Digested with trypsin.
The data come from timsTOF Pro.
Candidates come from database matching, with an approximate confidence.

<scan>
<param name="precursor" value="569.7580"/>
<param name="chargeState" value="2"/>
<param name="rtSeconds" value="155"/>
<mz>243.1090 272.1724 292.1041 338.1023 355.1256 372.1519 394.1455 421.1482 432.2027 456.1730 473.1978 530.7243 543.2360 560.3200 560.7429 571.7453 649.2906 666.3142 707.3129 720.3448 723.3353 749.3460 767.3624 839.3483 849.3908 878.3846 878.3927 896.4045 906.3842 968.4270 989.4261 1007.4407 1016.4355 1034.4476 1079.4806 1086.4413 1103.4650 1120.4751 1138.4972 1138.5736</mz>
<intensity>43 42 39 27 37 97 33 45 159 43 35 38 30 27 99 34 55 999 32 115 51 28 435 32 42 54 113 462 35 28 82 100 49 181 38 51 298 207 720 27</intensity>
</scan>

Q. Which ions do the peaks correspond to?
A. {"b2": 243.1090, "y2": 272.1724, "b3-NH3": 355.1256, "b3": 372.1519, "y3": 432.2027, "b4-NH3": 456.1730, "b4": 473.1978, "y5-NH3": 649.2906, "y5": 666.3142, "b6": 707.3129, "y6-H2O": 749.3460, "y6": 767.3624, "y7-H2O": 878.3927, "y7": 896.4045, "y8-NH3": 1007.4407}

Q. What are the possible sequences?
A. NQETPHC[+57.0215]PR
Estimated probability: 0.99

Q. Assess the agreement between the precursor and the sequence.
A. Taking 569.7565 as the calculated m/z, the error equals +2.6 ppm.

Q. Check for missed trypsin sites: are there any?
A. No.

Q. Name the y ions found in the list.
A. y2, y3, y5, y6 and y7.

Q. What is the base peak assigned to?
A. At m/z 666.3142 the ion is y5, which denotes the last 5 residues (PHCPR), charge 1+.